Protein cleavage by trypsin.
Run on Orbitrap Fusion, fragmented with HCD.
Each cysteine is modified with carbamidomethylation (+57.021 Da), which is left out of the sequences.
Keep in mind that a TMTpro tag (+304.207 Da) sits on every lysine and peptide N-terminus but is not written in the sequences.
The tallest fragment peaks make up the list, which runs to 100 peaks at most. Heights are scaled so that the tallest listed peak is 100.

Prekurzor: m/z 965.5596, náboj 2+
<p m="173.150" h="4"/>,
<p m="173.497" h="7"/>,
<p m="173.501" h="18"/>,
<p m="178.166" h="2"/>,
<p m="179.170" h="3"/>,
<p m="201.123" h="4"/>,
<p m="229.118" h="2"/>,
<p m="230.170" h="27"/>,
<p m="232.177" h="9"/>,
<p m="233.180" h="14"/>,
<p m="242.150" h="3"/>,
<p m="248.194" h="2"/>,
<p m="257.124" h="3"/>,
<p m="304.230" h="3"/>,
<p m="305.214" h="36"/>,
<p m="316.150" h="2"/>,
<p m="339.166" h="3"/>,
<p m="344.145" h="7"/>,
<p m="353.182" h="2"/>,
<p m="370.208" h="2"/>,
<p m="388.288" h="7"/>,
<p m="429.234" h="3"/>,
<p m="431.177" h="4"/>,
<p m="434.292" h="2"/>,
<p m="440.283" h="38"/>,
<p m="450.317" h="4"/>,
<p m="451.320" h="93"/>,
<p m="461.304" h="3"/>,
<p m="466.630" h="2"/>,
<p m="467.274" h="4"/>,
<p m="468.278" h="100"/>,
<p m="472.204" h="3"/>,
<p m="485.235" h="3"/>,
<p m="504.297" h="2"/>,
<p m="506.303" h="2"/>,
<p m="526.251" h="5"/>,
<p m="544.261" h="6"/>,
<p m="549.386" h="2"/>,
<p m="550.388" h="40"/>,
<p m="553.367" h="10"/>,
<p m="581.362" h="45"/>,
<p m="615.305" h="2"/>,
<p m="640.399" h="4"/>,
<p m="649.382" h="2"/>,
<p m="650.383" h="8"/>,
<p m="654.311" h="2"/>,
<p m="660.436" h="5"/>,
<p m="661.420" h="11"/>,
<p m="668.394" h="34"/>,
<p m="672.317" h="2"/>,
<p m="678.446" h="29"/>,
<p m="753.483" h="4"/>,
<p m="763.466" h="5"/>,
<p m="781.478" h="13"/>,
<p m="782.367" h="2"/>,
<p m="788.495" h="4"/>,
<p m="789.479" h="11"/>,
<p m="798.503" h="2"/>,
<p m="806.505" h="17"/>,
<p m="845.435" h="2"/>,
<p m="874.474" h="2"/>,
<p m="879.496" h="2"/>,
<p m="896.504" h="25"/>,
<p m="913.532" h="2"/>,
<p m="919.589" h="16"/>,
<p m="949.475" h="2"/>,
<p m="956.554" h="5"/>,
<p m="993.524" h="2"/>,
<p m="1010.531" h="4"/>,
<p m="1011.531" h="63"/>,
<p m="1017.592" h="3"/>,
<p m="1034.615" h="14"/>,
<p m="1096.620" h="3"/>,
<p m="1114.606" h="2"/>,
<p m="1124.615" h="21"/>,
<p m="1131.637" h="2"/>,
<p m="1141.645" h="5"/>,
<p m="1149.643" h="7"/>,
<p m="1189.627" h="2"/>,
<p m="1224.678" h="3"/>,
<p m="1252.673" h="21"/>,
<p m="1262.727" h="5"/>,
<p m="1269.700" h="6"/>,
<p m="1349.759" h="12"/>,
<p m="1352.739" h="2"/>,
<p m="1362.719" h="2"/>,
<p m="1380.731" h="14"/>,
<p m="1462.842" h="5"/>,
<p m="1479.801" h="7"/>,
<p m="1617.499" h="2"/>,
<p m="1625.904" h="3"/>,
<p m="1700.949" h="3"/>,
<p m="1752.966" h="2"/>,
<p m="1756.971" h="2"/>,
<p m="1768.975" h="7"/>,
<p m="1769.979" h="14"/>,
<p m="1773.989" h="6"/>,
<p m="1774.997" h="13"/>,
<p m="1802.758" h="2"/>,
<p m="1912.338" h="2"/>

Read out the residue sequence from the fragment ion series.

Precursor neutral mass is 1929.105 Da (m/z 965.5596, charge state 2+).

For the y series, read from the C-terminus and start from water plus a proton (19.018):
y1 451.320: +432.302 = K(+304.21)
y2 550.388: +99.068 = V
y3 678.446: +128.058 = Q
y4 806.505: +128.059 = Q
y5 919.589: +113.084 = L/I
y6 1034.615: +115.026 = D
y7 1149.643: +115.028 = D
y8 1262.727: +113.084 = L/I
y9 1349.759: +87.032 = S
y10 1462.842: +113.083 = L/I
The last y ion falls 467.27 short of MH+, which corresponds to Y with the terminal +304.21

b series, N-terminal residue first, counted from a proton (1.007):
b1 468.278: +467.271 = Y with the terminal +304.21
b2 581.362: +113.084 = L/I
b3 668.394: +87.032 = S
b4 781.478: +113.084 = L/I
b5 896.504: +115.026 = D
b6 1011.531: +115.027 = D
b7 1124.615: +113.084 = L/I
b8 1252.673: +128.058 = Q
b9 1380.731: +128.058 = Q
b10 1479.801: +99.070 = V
Subtracting water and the last b ion from MH+: 432.30 = K(+304.21)

This spectrum was matched to YISLDDLQQVK, which has a computed mass of 1929.107 Da. These steps cannot tell L from I.

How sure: 99%
Peaks accounted for: int. IS = 201.123, int. LD = 229.118, int. LQ = 242.150, int. QQ = 257.124, whole tag = 305.214, int. SLD = 316.150, int. LDD = 344.145, int. LQQ = 370.208, int. ISLD = 429.234, int. SLDD = 431.177, y1-NH3 = 434.292, a1 = 440.283, y1 = 451.320, b1 = 468.278, int. DDLQ = 472.204, int. DLQQ = 485.235, y2 = 550.388, a2 = 553.367, b2 = 581.362, a3 = 640.399, b3-H2O = 650.383, y3-H2O = 660.436, y3-NH3 = 661.420, b3 = 668.394, y3 = 678.446, a4 = 753.483, b4-H2O = 763.466, b4 = 781.478, y4-H2O = 788.495, y4-NH3 = 789.479, y4 = 806.505, b5 = 896.504, y5 = 919.589, prec-H2O^2 = 956.554, b6-H2O = 993.524, b6 = 1011.531, y6-NH3 = 1017.592, y6 = 1034.615, a7 = 1096.620, b7 = 1124.615, y7-H2O = 1131.637, y7 = 1149.643, a8 = 1224.678, b8 = 1252.673, y8 = 1262.727, y9 = 1349.759, a9 = 1352.739, b9-H2O = 1362.719, b9 = 1380.731, y10 = 1462.842, b10 = 1479.801